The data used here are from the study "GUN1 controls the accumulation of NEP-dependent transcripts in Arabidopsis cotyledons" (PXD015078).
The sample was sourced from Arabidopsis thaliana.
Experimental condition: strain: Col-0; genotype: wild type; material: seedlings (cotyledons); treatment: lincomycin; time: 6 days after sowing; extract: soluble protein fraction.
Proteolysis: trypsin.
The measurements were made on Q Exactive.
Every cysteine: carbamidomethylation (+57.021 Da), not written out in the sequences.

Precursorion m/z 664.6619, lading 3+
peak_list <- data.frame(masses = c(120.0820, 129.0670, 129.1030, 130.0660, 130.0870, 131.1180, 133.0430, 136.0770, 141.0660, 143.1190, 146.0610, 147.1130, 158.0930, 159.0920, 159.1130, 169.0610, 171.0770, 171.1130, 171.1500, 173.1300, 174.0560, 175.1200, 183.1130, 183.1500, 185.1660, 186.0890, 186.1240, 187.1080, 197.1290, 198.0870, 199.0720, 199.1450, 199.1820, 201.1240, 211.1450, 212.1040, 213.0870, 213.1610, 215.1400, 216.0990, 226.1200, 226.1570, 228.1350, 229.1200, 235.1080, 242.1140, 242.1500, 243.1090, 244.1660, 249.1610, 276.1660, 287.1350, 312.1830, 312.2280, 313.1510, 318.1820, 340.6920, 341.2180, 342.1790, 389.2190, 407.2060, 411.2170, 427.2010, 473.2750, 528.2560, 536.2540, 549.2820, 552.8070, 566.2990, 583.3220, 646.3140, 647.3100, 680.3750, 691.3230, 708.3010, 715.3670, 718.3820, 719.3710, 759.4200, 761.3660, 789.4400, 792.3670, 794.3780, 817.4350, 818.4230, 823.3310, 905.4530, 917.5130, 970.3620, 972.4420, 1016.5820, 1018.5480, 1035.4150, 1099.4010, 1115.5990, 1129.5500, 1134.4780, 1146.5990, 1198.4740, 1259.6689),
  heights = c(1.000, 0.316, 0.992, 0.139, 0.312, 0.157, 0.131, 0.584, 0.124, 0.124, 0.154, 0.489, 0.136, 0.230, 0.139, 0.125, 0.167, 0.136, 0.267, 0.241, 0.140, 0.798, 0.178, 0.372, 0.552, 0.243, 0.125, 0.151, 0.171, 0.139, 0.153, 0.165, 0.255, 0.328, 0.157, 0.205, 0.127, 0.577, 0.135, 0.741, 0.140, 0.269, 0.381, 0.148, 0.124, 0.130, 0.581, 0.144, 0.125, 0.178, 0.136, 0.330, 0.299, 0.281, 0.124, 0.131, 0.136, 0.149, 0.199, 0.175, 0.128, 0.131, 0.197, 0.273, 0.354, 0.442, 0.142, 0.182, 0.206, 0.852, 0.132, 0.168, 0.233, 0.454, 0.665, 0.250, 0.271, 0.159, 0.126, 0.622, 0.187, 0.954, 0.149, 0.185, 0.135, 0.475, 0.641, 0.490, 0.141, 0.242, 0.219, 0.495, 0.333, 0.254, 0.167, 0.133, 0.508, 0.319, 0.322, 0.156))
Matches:
- TNAANTCLQLLTYSEHR 0.99
Intensity explained: 24% | Bond coverage: 11 of 16 | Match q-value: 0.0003 | Neutral mass: 1990.964 Da | Residues the ladder does not order: T1-N2, A4-C7, S14-E15
Interpreted peaks: 175.1200: y1 | 312.1830: y2 | 528.2560: y4 | 691.3230: y5 | 792.3670: y6 | 905.4530: y7 | 1018.5480: y8 | 1146.5990: y9 | 1259.6689: y10 | 216.0990: b2 | 287.1350: b3 | 158.0930: y1-NH3 | 198.0870: b2-H2O | 199.0720: b2-NH3 | 133.0430: imm C(cam) | 136.0770: imm Y